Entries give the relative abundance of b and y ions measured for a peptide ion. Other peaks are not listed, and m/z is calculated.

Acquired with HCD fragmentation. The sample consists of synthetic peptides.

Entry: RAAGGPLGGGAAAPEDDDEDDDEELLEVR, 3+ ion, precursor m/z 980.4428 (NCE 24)
175.119 7 y1
274.187 12 y2
299.183 2 b3
340.696 1 b8++
356.204 1 b4
369.206 3 b9++
397.717 18 b10++
403.230 25 y3
413.226 3 b5
433.236 53 b11++
468.754 52 b12++
504.273 21 b13++
516.314 14 y4
552.799 2 b14++
617.320 1 b15++
623.362 12 b7
629.398 12 y5
680.384 5 b8
732.347 1 b17++
737.405 4 b9
758.441 6 y6
789.861 2 b18++
794.427 11 b10
854.382 3 b19++
865.464 20 b11
887.483 5 y7
911.896 1 b20++
936.501 32 b12
966.895 99 y16++
1002.414 21 y17++
1002.510 6 y8
1007.538 100 b13
1026.922 2 b22++
1037.932 3 y18++
1073.451 1 y19++
1091.444 2 b23++
1101.961 1 y20++
1117.537 9 y9
1155.965 5 b24++
1158.983 2 y22++
1212.507 6 b25++
1232.564 12 y10
1264.051 1 y24++
1269.049 4 b26++
1333.570 2 b27++
1348.660 1 b16
1361.607 5 y11
1463.687 1 b17
1476.634 4 y12
1591.661 4 y13
1706.688 5 y14
1835.730 1 y15
1932.783 19 y16

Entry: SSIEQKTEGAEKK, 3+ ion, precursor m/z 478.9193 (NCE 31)
147.113 23 y1
175.071 34 b2
266.658 4 y5++
275.208 20 y2
288.155 4 b3
381.703 3 y7++
445.751 9 y8++
475.287 3 y4
509.780 23 y9++
532.309 25 y5
574.301 72 y10++
630.843 100 y11++
661.352 13 y6
674.359 31 y12++
762.399 25 y7
890.494 9 y8
903.442 2 b8
1018.553 3 y9

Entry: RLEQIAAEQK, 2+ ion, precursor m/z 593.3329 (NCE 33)
147.113 23 y1
270.192 2 b2
275.171 20 y2
320.692 5 b5++
356.211 15 b6++
391.730 5 b7++
399.235 8 b3
404.214 5 y3
456.251 1 b8++
475.251 9 y4
527.294 17 b4
546.288 7 y5
640.378 26 b5
659.372 2 y6
711.415 41 b6
782.452 51 b7
787.431 2 y7
911.495 100 b8
916.473 1 y8
1029.557 2 y9
1039.553 29 b9

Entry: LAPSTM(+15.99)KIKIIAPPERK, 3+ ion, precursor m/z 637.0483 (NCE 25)
147.113 21 y1
185.128 24 b2
303.214 3 y2
313.685 18 y5++
349.203 6 y6++
462.287 3 y8++
493.789 6 b9++
529.309 6 y4
550.331 79 b10++
606.873 6 b11++
626.362 70 y5
642.391 12 b12++
697.399 27 y6
770.966 3 y13++
810.483 15 y7
814.482 15 y14++
858.475 3 b8
863.008 100 y15++
898.527 6 y16++
923.567 6 y8
1099.654 6 b10

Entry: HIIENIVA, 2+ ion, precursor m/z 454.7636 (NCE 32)
189.123 18 y2
251.150 22 b2
304.164 1 b5++
364.234 13 b3
493.277 16 b4
607.320 100 b5
720.404 56 b6

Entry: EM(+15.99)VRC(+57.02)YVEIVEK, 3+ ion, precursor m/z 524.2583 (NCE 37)
147.113 77 y1
276.155 100 y2
277.085 11 b2
375.224 96 y3
488.308 49 y4
598.311 10 y9++
617.350 84 y5
647.845 17 y10++
692.285 11 b5
716.419 27 y6
855.349 22 b6
954.417 11 b7
1083.460 14 b8

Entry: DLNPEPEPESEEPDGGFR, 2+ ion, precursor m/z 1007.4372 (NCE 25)
229.118 8 b2
343.161 19 b3
436.230 6 y4
440.214 3 b4
551.257 1 y5
569.257 12 b5
610.265 8 y11++
648.310 12 y6
723.313 36 y13++
777.353 5 y7
787.834 3 y14++
795.352 5 b7
836.360 100 y15++
893.382 23 y16++
906.395 2 y8
993.427 5 y9
1219.523 26 y11
1237.522 1 b11
1348.565 2 y12
1366.564 2 b12
1445.618 61 y13
1574.661 2 y14
1671.713 10 y15

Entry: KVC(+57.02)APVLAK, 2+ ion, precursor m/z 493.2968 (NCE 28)
147.113 47 y1
218.150 53 y2
228.171 17 b2
278.649 5 b5++
328.183 2 b6++
331.234 22 y3
379.715 3 y7++
384.725 3 b7++
388.201 7 b3
429.249 3 y8++
459.238 14 b4
527.355 32 y5
556.291 2 b5
598.392 22 y6
655.360 34 b6
758.423 100 y7
768.444 31 b7
839.481 20 b8
857.491 53 y8

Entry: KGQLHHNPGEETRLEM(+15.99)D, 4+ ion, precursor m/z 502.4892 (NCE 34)
134.045 39 y1
186.124 2 b2
272.481 2 b7+++
281.080 13 y2
282.666 1 b5++
314.182 2 b3
323.839 6 b9+++
351.196 19 b6++
366.853 7 b10+++
408.217 100 b7++
409.867 2 b11+++
427.266 4 b4
485.254 21 b9++
495.583 17 b13+++
533.278 8 b14+++
549.776 19 b10++
564.325 28 b5
565.258 16 y14+++
576.292 54 b15+++
596.761 2 y10++
614.297 9 b11++
625.304 7 b16+++
679.308 3 y5
701.384 8 b6
780.356 3 y6
799.413 2 b14++
815.427 11 b7
863.935 3 b15++
909.398 2 y7

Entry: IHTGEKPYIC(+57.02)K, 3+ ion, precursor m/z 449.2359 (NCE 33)
147.113 18 y1
210.617 1 y3++
251.150 16 b2
307.143 100 y2
333.682 15 b6++
340.675 72 y5++
352.198 3 b3
382.208 13 b7++
409.219 7 b4
420.228 58 y3
463.740 4 b8++
520.282 6 b9++
538.262 6 b5
583.291 49 y4
600.298 2 b10++
666.357 15 b6
680.344 53 y5
926.473 5 b8

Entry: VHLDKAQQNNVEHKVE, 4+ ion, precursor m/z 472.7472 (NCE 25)
148.060 13 y1
237.135 43 b2
256.645 9 y4++
350.219 4 b3
370.701 4 y6++
375.224 9 y3
475.248 9 y12+++
512.283 30 y4
513.590 9 y13+++
517.773 13 b9++
547.953 17 b14+++
548.773 4 y9++
551.285 100 y14+++
574.794 48 b10++
580.976 13 b15+++
596.971 22 y15+++
624.328 9 b11++
641.325 26 y5

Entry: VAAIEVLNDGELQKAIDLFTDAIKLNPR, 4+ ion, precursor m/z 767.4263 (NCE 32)
171.113 86 b2
175.119 4 y1
242.150 100 b3
272.172 10 y2
314.200 3 y5++
343.201 4 y9+++
355.234 14 b4
370.742 4 y6++
386.215 18 y3
406.261 10 y7++
463.775 6 y8++
484.277 22 b5
499.299 23 y4
514.298 11 y9++
583.345 10 b6
587.833 9 y10++
627.394 30 y5
644.375 15 y11++
652.714 3 y17+++
696.429 8 b7
701.888 9 y12++
714.735 16 y19+++
740.478 19 y6
753.078 11 y20+++
758.430 10 y13++
791.092 48 y21+++
793.949 24 y14++
811.515 14 y7
828.787 80 y22+++
856.802 3 b24+++
857.996 16 y15++
861.810 53 y23+++
904.824 63 y24+++
922.025 8 y16++
926.542 19 y8
942.518 18 y25+++
966.197 14 y26+++
978.568 11 y17++
989.877 5 y27+++
1027.589 28 y9
1043.089 3 y18++
1071.599 18 y19++
1129.113 13 y20++
1174.658 13 y10
1186.134 24 y21++
1242.677 15 y22++
1287.742 6 y11
1292.211 4 y23++
1356.732 3 y24++
1402.769 9 y12
1515.853 4 y13
1586.890 4 y14

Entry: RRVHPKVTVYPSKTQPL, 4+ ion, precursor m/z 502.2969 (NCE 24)
132.102 8 y1
229.155 40 y2
358.561 16 b9+++
385.724 84 y7++
412.916 76 b10+++
437.280 8 b7++
445.267 16 b11+++
467.256 28 y8++
487.804 8 b8++
537.338 56 b9++
593.344 32 b15+++
618.870 84 b10++
673.388 12 y6
770.441 100 y7
933.504 8 y8